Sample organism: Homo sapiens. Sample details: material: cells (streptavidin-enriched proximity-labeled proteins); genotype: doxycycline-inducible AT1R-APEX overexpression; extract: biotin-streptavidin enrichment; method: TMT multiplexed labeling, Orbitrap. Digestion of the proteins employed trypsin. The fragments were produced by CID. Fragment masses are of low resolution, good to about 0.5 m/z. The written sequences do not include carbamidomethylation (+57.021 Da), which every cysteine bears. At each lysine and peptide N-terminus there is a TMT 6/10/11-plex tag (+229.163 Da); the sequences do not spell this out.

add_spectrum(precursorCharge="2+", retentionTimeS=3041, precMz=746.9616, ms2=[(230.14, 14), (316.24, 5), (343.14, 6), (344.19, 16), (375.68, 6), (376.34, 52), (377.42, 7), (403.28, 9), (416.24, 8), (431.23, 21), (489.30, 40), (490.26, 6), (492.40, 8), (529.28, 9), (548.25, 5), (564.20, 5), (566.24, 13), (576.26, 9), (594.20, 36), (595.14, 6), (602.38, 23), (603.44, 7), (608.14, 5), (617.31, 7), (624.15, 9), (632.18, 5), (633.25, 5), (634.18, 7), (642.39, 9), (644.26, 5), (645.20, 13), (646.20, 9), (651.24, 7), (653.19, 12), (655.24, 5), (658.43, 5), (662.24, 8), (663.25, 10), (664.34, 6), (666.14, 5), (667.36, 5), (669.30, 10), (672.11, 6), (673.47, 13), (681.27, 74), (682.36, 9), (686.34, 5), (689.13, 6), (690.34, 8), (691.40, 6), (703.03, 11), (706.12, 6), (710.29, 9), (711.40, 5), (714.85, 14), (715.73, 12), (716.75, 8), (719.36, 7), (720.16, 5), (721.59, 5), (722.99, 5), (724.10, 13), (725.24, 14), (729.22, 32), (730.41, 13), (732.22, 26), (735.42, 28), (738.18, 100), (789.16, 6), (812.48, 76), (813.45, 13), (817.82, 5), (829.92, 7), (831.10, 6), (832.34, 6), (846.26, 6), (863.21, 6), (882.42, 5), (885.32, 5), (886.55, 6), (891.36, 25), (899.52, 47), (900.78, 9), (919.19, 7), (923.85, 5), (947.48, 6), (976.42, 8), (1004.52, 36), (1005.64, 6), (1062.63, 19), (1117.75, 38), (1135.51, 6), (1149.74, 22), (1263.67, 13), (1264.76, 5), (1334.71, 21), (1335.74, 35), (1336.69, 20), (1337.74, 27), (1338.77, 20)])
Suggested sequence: NSYSPLLLK [0.99]
Modified residues: only the fixed ones
Chemical formula: C64[13C]8H119N13[15N]2O18
Calculated monoisotopic mass: 1491.9067 Da
Bonds covered: 7 of 8
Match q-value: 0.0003
Taxon: Homo sapiens
Order not shown by the fragments: P5-L6
Assignments: 316.24 -> a1 | 344.19 -> b1 | 376.34 -> y1 | 377.42 -> y1 iso1 | 403.28 -> a2 | 431.23 -> b2 | 489.30 -> y2 | 490.26 -> y2 iso1 | 566.24 -> a3 | 576.26 -> b3-H2O | 594.20 -> b3 | 595.14 -> b3 iso1 | 602.38 -> y3 | 603.44 -> y3 iso1 | 663.25 -> b4-H2O | 681.27 -> b4 | 682.36 -> b4 iso1 | 738.18 -> parent-H2O++ | 812.48 -> y5 | 813.45 -> y5 iso1 | 891.36 -> b6 | 899.52 -> y6 | 1004.52 -> b7 | 1005.64 -> b7 iso1 | 1062.63 -> y7 | 1117.75 -> b8 | 1149.74 -> y8